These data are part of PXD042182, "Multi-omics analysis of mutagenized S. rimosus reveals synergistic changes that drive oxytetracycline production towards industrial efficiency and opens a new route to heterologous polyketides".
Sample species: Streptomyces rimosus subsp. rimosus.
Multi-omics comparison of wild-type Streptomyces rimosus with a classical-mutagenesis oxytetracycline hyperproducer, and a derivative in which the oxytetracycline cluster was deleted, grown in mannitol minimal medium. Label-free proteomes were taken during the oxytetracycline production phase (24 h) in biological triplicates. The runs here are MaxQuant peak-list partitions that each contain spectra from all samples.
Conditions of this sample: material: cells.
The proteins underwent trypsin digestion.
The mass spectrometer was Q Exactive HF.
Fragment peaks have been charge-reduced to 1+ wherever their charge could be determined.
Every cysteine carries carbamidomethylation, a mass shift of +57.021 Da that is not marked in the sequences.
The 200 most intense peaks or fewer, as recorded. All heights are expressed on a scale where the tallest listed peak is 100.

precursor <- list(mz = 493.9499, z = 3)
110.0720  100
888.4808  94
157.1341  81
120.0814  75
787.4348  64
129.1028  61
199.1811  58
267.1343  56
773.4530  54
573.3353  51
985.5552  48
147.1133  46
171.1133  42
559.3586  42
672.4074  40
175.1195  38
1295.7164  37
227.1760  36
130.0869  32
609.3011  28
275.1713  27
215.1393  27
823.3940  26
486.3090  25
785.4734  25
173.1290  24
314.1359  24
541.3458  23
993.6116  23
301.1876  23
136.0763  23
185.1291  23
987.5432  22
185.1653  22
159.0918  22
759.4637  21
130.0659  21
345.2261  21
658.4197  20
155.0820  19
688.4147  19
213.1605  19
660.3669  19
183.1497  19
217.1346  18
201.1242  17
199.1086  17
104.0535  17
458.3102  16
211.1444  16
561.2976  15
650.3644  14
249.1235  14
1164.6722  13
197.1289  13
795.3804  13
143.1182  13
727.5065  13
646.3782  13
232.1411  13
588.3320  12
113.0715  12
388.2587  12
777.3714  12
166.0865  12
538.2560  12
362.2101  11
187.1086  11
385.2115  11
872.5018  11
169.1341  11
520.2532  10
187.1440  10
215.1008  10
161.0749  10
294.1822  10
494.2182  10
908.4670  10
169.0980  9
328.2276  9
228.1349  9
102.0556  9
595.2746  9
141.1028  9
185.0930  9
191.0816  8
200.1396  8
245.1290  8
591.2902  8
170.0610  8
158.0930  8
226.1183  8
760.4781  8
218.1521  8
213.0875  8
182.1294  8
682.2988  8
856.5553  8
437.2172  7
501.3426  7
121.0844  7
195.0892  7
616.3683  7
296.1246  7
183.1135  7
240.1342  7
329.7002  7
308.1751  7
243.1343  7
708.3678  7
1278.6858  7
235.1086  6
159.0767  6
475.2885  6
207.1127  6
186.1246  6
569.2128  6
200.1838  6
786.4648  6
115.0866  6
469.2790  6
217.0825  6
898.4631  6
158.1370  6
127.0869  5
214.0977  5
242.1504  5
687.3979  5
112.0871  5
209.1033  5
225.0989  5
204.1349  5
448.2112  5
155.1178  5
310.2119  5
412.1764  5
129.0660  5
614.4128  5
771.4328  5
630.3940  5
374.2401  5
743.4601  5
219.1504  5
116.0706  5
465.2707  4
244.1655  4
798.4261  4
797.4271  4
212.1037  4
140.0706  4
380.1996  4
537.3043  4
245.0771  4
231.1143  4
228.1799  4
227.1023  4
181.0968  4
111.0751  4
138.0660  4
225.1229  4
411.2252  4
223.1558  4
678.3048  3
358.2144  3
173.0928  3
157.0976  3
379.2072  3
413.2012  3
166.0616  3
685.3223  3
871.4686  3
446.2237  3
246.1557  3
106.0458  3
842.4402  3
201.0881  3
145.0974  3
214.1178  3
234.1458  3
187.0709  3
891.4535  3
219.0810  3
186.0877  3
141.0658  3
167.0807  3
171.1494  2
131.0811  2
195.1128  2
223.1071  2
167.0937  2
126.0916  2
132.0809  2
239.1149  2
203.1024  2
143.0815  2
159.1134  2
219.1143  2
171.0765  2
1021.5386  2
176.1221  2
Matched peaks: 147.1133 y1; 218.1521 y2; 275.1713 y3; 388.2587 y4; 501.3426 y5; 727.5065 y7; 856.5553 y8; 993.6116 y9; 1164.6722 y11; 1295.7164 y12; 185.1291 b2; 129.1028 y1-H2O; 130.0869 y1-NH3; 200.1396 y2-H2O; 201.1242 y2-NH3; 1278.6858 y12-NH3; 157.1341 a2; 242.1504 int(LGA); 102.0556 imm(E); 104.0535 imm(M); 110.0720 imm(H); 111.0751 imm(H) isotope; 158.1370 a2 isotope
Top candidate: ALMGNHELLLLGAK (near certain)
Mods: none | Precursor mass error: -0.0 ppm | Intensity explained: 21% | Bonds covered: 10 of 13 | Source protein: Diadenosine tetraphosphatase (SRIMR7_19365, A0ABY3Z436) | Residues: 155-168 | Organism: Streptomyces rimosus | Neutral mass: 1478.828 Da | Order not fixed by the main ion series: A1-L2, G4-N5